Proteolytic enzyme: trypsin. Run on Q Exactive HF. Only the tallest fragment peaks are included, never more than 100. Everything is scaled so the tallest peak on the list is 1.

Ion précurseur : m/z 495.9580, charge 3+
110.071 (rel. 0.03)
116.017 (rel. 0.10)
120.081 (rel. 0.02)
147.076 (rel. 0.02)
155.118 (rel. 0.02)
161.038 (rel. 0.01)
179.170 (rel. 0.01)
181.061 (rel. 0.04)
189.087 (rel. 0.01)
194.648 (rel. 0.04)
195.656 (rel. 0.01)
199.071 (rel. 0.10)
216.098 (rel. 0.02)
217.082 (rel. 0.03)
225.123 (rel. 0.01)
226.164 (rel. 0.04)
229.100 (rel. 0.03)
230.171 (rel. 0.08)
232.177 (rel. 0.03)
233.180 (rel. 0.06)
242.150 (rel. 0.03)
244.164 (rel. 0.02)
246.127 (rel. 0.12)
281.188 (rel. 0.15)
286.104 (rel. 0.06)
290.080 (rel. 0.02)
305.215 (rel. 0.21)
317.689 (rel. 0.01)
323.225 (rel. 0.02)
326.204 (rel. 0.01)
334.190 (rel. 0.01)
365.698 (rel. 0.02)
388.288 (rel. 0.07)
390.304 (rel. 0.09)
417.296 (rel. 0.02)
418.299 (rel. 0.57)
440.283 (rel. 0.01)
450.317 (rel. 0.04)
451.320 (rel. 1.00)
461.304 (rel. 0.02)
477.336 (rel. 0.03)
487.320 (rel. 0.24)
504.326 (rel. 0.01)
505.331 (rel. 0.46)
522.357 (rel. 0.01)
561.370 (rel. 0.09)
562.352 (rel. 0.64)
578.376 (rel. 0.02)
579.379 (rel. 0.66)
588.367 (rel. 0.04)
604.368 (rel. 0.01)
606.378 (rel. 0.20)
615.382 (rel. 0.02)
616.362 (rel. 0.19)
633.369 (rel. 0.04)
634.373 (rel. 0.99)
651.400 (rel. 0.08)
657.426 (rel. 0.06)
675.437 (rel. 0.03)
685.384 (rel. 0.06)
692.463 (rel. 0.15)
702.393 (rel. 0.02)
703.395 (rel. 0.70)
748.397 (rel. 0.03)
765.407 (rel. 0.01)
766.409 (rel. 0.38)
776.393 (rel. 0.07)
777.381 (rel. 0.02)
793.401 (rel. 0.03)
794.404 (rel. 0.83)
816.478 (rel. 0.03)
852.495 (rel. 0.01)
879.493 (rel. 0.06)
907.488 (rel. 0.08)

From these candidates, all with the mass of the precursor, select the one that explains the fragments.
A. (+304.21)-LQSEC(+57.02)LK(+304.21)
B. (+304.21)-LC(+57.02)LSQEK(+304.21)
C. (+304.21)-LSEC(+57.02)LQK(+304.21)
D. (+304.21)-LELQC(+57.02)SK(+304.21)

C ((+304.21)-LSEC(+57.02)LQK(+304.21)).

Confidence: near certain
Ions assigned: 451.320 = y1, 634.373 = b3, 794.404 = b4, 579.379 = y2, 562.352 = y2-NH3, 418.299 = b1, 505.331 = b2, 766.409 = a4, 487.320 = b2-H2O, 305.215 = cleaved tag, 606.378 = a3, 616.362 = b3-H2O, 692.463 = y3, 199.071 = internal SE-H2O, 561.370 = y2-H2O, 390.304 = a1, 907.488 = b5, 776.393 = b4-H2O, 879.493 = a5, 226.164 = y1^2+, 477.336 = a2, 217.082 = internal SE, 242.150 = internal LQ, 675.437 = y3-NH3, 290.080 = internal EC(+57.02), 852.495 = y4, 189.087 = internal SE-CO